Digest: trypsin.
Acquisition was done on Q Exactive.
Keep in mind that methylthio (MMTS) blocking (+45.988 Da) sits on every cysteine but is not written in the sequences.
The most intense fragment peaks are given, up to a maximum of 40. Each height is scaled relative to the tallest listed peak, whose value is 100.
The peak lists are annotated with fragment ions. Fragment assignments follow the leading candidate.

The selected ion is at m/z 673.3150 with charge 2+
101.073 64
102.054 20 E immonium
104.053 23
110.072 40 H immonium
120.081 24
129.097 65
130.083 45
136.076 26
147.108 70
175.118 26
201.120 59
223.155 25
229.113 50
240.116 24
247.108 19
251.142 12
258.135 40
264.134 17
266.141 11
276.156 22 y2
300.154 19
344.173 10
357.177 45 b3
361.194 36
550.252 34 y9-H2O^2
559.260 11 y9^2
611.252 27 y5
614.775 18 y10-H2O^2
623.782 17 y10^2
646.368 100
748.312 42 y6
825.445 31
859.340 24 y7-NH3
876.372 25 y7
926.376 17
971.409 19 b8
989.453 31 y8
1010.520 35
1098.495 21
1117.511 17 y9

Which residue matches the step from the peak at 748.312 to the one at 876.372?
Subtraction gives 128.060, which matches the residue mass of glutamine (Q) (128.059).

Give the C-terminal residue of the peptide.
Lysine [K].

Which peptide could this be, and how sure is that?
VEQLQHSCVEK - near certain

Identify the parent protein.
Voltage-gated hydrogen channel 1 (HVCN1, Q5F4C0), residues 204 to 214.

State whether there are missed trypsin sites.
No missed cleavages.

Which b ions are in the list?
b3 and b8.

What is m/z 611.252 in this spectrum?
What appears at m/z 611.252 is y5, namely the last 5 residues (SCVEK), charge 1+.